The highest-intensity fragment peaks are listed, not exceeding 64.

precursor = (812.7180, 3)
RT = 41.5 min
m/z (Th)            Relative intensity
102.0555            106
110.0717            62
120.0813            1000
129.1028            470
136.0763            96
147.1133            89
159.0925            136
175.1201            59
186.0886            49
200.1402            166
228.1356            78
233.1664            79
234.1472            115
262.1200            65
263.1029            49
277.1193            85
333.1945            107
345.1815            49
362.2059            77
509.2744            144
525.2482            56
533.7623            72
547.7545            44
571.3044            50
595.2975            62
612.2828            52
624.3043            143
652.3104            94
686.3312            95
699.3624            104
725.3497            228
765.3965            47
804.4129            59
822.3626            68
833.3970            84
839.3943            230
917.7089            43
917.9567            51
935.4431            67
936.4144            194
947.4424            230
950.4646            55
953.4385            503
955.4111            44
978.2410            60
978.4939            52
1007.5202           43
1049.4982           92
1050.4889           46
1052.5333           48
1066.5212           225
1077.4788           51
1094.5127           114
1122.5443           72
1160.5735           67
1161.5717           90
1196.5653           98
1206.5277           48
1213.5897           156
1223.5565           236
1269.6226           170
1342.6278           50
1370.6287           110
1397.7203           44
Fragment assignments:
ion	m/z
imm(F)	120.0813
y8	953.4385
y1-H2O	129.1028
b10	1223.5565
b8	947.4424
y7	839.3943
y6	725.3497
y9	1066.5212
y8-NH3	936.4144
b2	200.1402
y10	1213.5897
y4	509.2744
y5	624.3043
imm(W)	159.0925
y2	234.1472
b9	1094.5127
b11	1370.6287
imm(E)	102.0555
y10-NH3	1196.5653
b6	686.3312
y9-NH3	1049.4982
y1	147.1133
int FE	277.1193
b7	833.3970
int LN	228.1356
y3	362.2059
y9 2+	533.7623
y7-NH3	822.3626
int FN	262.1200
y9-NH3 2+	525.2482
b10 2+	612.2828
b9-NH3	1077.4788
y11	1342.6278
b5	571.3044
int DF	263.1029
y3-NH3	345.1815
int GQ	186.0886
b10-NH3	1206.5277
b9 2+	547.7545
Peptide: AKGQWDFNFEFLNNTDFQSK (confidence 0.99)
Modified residues: none
Monoisotopic mass: 2435.1182 Da
Explained intensity: 77%
Backbone bonds with an ion: 16 of 19
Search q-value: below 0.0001
Protein match: Porin (DVU_0799, Q72DY0)
Taxon: Nitratidesulfovibrio vulgaris
Order not shown by the fragments: A1-K2, G3-W5

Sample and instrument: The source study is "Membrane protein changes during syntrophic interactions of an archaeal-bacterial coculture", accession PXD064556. Species in the dataset: Nitratidesulfovibrio vulgaris str. Hildenborough and Methanococcus maripaludis S2. Sample details: material: whole cells; medium: CCMA medium, anaerobic, 37 °C; time: stationary phase. Protein cleavage by trypsin. Instrument and fragmentation method: Orbitrap Exploris 480, HCD.